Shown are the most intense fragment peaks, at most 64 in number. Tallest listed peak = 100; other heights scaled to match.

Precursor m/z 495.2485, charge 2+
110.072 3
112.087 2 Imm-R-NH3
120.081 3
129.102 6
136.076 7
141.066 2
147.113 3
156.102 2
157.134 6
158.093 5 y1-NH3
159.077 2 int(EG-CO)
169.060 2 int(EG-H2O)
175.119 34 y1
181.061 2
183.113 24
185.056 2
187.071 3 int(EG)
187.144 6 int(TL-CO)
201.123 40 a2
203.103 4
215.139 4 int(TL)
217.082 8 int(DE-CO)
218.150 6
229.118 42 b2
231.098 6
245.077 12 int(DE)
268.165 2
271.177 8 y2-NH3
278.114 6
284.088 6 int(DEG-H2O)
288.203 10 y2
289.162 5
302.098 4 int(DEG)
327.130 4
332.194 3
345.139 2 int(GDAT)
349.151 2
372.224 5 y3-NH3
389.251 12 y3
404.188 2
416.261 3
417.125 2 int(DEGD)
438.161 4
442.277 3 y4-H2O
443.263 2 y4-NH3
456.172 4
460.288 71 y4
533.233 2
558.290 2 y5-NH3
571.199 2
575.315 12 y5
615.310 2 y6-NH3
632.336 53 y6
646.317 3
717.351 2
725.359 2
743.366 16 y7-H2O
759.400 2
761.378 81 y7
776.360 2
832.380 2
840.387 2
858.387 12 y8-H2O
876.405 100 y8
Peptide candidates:
* IDEGDATLR (confident)
Precursor error: -0.1 ppm; Precursor neutral mass: 988.482 Da; Residues whose order the peaks leave open: none

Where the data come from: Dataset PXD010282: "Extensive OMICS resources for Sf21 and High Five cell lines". Species listed for the study: Spodoptera frugiperda and Trichoplusia ni. Sample conditions: strain: Sf21; material: cells; extract: tryptic peptides, high pH reversed-phase prefractionated; method: MaxQuant Andromeda peak list, HCD FTMS. Digestion was done with trypsin. Fragment m/z values are singly charged equivalents where a charge could be assigned, and as recorded otherwise.